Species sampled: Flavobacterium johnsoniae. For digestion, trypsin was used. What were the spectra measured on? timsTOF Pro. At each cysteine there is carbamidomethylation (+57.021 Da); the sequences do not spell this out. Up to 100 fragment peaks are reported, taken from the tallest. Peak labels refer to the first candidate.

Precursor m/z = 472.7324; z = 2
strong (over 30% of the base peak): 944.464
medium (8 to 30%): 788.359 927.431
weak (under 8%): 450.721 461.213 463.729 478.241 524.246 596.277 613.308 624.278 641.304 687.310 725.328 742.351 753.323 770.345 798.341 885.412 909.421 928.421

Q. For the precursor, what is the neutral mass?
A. Using (m/z − 1.00728) × 2, the mass is 943.450 Da.

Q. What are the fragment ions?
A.
524.246 y4
687.310 y5
788.359 y6
478.241 b4
641.304 b5
770.345 b6
461.213 b4-NH3
624.278 b5-NH3
753.323 b6-NH3
613.308 a5
742.351 a6
463.729 prec-H2O(2+)
944.464 prec

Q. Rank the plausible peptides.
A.
- RTYGYER | firm